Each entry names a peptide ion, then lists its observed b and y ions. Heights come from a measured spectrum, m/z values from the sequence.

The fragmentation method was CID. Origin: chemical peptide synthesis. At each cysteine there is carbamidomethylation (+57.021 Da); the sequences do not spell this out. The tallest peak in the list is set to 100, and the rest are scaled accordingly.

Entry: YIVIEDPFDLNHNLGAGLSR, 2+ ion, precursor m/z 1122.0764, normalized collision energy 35
375.235 = 1 [y3]
376.223 = 5 [b3]
432.257 = 5 [y4]
489.307 = 3 [b4]
503.294 = 7 [y5]
560.315 = 15 [y6]
576.318 = 1 [y11++]
618.350 = 5 [b5]
673.399 = 10 [y7]
707.365 = 2 [y13++]
728.859 = 2 [b12++]
733.377 = 14 [b6]
755.892 = 49 [y14++]
787.442 = 23 [y8]
813.405 = 16 [y15++]
830.429 = 2 [b7]
842.422 = 1 [b14++]
870.933 = 2 [b15++]
877.926 = 6 [y16++]
906.452 = 3 [b16++]
924.501 = 21 [y9]
934.469 = 16 [y17++]
934.963 = 16 [b17++]
977.498 = 4 [b8]
984.003 = 23 [y18++]
991.505 = 4 [b18++]
1035.021 = 3 [b19++]
1038.544 = 25 [y10]
1040.545 = 3 [y19++]
1092.525 = 12 [b9]
1151.628 = 38 [y11]
1205.609 = 3 [b10]
1266.655 = 12 [y12]
1319.652 = 3 [b11]
1413.723 = 7 [y13]
1456.711 = 10 [b12]
1510.776 = 100 [y14]
1570.754 = 6 [b13]
1625.803 = 19 [y15]
1683.838 = 7 [b14]
1740.859 = 2 [b15]
1754.846 = 11 [y16]
1811.896 = 3 [b16]
1867.930 = 4 [y17]
1868.918 = 3 [b17]
1966.998 = 1 [y18]
1982.002 = 2 [b18]

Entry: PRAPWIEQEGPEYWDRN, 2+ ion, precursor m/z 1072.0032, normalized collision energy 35
325.198 = 3 [b3]
422.251 = 1 [b4]
554.283 = 1 [b9++]
583.249 = 1 [y9++]
590.268 = 4 [y4]
608.330 = 6 [b5]
647.278 = 1 [y10++]
721.414 = 13 [b6]
753.331 = 38 [y5]
768.342 = 1 [y12++]
777.373 = 4 [b13++]
850.457 = 63 [b7]
861.381 = 1 [y13++]
870.412 = 3 [b14++]
882.374 = 2 [y6]
909.908 = 6 [y14++]
927.926 = 8 [b15++]
945.426 = 3 [y15++]
978.516 = 18 [b8]
979.427 = 15 [y7]
1005.977 = 87 [b16++]
1023.477 = 16 [y16++]
1036.448 = 88 [y8]
1107.558 = 100 [b9]
1164.580 = 16 [b10]
1165.491 = 12 [y9]
1261.632 = 2 [b11]
1293.549 = 30 [y10]
1390.675 = 58 [b12]
1422.592 = 11 [y11]
1535.676 = 5 [y12]
1553.738 = 11 [b13]
1721.755 = 2 [y13]
1739.818 = 5 [b14]
1818.808 = 15 [y14]
1854.845 = 78 [b15]
1889.845 = 13 [y15]

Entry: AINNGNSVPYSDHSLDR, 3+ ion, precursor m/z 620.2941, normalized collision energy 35
175.119 = 1 [y1]
185.128 = 3 [b2]
202.119 = 1 [y3++]
290.146 = 1 [y2]
299.171 = 3 [b3]
314.164 = 2 [y5++]
371.678 = 1 [y6++]
403.230 = 1 [y3]
413.214 = 3 [b4]
415.194 = 1 [y7++]
470.236 = 3 [b5]
490.262 = 2 [y4]
496.725 = 1 [y8++]
545.252 = 54 [y9++]
584.279 = 2 [b6]
594.786 = 10 [y10++]
627.321 = 1 [y5]
638.302 = 15 [y11++]
671.311 = 1 [b7]
695.323 = 10 [y12++]
723.834 = 27 [y13++]
728.826 = 1 [b14++]
742.348 = 1 [y6]
770.379 = 1 [b8]
780.856 = 20 [y14++]
785.368 = 1 [b15++]
829.380 = 44 [y7]
837.877 = 100 [y15++]
842.882 = 2 [b16++]
894.419 = 1 [y16++]
992.443 = 1 [y8]
1030.495 = 1 [b10]
1089.496 = 6 [y9]
1117.527 = 1 [b11]